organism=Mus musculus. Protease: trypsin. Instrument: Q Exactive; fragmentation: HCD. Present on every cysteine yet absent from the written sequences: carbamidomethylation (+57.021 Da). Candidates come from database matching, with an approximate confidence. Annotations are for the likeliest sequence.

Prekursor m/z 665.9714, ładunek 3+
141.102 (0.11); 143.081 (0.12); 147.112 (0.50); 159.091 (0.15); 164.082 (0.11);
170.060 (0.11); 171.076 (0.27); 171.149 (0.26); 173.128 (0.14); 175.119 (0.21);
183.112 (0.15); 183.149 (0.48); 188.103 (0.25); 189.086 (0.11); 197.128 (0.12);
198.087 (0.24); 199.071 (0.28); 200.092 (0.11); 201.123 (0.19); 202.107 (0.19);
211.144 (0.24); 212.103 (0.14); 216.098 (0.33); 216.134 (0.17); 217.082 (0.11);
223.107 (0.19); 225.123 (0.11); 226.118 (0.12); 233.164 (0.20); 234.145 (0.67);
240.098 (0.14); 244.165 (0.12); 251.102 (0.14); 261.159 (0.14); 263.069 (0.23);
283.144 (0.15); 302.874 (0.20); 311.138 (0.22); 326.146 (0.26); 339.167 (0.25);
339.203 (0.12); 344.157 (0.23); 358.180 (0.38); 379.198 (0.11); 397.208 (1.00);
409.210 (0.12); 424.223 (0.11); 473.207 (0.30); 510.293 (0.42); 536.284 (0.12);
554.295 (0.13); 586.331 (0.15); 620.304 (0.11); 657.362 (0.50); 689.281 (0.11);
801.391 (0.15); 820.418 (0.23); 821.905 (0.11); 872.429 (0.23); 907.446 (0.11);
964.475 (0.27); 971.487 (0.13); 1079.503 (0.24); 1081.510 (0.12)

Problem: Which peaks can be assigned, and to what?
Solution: 147.112 [y1 +K] | 234.145 [y2 +S] | 397.208 [y3 +Y] | 510.293 [y4 +I] | 657.362 [y5 +F] | 820.418 [y6 +Y] | 907.446 [y7 +S] | 964.475 [y8 +G] | 1079.503 [y9 +D] | 216.098 [b2 +NT] | 344.157 [b3 +Q] | 554.295 [b5 +PI] | 216.134 [y2-H2O] | 379.198 [y3-H2O] | 198.087 [b2-H2O] | 199.071 [b2-NH3] | 326.146 [b3-H2O] | 536.284 [b5-H2O] | 188.103 [a2] | 183.149 [internal PI-CO] | 189.086 [internal DT-CO] | 211.144 [internal PI] | 217.082 [internal DT] | 223.107 [internal SY-CO] | 226.118 [internal QP] | 233.164 [internal FI-CO] | 251.102 [internal SY] | 261.159 [internal FI] | 263.069 [internal M[Oxidation]D] | 283.144 [internal YF-CO] | 311.138 [internal YF] | 339.203 [internal QPI] | 358.180 [internal PIM[Oxidation]] | 424.223 [internal YFI] | 473.207 [internal PIM[Oxidation]D] | 689.281 [internal PIM[Oxidation]DTD]

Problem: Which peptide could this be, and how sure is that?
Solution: NTQPIM[Oxidation]DTDGSYFIYSK (99%)

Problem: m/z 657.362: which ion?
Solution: The signal at m/z 657.362 corresponds to y5, namely the last 5 residues (FIYSK), charge 1+.

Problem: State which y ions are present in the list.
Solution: y1, y2, y3, y4, y5, y6, y7, y8 and y9.

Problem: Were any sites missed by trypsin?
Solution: No missed cleavages.